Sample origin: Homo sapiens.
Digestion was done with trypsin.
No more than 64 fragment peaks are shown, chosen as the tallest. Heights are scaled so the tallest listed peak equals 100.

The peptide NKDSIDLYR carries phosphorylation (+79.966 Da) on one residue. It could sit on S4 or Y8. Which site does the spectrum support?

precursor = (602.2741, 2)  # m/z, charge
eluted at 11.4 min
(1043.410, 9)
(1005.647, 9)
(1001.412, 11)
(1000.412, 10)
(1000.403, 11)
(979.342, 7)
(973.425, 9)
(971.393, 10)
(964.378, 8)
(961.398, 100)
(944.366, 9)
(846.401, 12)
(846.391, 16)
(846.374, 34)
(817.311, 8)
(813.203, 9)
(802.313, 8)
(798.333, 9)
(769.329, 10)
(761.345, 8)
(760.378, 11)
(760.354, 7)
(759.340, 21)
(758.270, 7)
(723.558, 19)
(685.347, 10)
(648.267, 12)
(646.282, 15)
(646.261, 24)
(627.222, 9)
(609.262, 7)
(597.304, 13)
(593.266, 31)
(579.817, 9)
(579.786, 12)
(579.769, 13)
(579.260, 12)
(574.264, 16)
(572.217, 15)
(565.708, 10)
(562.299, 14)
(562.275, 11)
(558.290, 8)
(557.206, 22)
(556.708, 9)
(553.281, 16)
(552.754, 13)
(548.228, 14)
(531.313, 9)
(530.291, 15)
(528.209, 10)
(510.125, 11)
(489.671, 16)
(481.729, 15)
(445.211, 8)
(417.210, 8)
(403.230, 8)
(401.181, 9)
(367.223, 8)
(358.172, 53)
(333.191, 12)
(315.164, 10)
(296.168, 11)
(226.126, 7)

So it is Y8: NKDSIDLY[Phospho]R. Judged by b4 at 445.211, y4 at 646.261 and y5 at 759.340, the fit is to Y8 and not to S4.

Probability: 99%
Peak assignments: b3 at 358.172, a4 at 417.210, b4 at 445.211, a5 at 530.291, precursor-H3PO4++ at 553.281, b5 at 558.290, precursor-H2O++ at 593.266, y4 at 646.261, y5 at 759.340, y6 at 846.374, y7-NH3 at 944.366, y7 at 961.398